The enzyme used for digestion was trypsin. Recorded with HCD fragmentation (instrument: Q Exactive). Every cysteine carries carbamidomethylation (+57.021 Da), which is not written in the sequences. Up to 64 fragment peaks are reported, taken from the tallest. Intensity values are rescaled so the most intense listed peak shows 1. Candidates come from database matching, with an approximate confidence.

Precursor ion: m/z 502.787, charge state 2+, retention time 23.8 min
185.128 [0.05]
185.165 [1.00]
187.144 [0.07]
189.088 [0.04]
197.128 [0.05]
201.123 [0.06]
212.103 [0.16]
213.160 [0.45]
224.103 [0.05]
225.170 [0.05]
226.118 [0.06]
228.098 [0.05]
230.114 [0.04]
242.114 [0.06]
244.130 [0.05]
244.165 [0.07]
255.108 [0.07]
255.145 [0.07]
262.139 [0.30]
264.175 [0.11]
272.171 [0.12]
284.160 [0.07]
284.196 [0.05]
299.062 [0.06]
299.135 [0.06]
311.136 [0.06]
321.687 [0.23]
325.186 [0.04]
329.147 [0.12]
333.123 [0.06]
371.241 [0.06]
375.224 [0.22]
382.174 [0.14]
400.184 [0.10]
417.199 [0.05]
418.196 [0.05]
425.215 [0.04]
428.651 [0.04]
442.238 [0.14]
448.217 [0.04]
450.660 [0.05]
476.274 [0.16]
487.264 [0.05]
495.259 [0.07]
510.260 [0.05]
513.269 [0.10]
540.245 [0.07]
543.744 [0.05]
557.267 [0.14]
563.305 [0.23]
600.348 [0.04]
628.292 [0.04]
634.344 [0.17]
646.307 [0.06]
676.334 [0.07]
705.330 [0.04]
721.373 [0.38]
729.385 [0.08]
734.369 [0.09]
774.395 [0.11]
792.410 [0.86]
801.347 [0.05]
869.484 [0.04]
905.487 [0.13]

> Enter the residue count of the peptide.
Length: 10 residues.

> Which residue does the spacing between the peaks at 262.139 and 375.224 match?
The observed gap, 113.085, agrees with the residue mass of leucine or isoleucine (L/I), 113.084.

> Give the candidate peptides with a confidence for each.
VLASASTLDK, 99%

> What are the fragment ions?
* 185.128 = int(LA)
* 185.165 = a2
* 189.088 = int(ST)
* 212.103 = int(ASA-H2O)
* 213.160 = b2
* 230.114 = int(ASA)
* 244.130 = y2-H2O
* 262.139 = y2
* 284.196 = b3
* 375.224 = y3
* 417.199 = int(STLD)
* 476.274 = y4
* 563.305 = y5
* 634.344 = y6
* 721.373 = y7
* 774.395 = y8-H2O
* 792.410 = y8
* 905.487 = y9

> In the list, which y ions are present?
y2, y3, y4, y5, y6, y7, y8 and y9.

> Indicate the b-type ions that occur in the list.
b2 and b3.

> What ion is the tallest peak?
m/z 185.165 is a2: the first 2 residues (VL), charge 1+, minus CO.

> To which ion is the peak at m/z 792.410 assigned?
m/z 792.410 is labelled y8, which refers to the last 8 residues (ASASTLDK), charge 1+.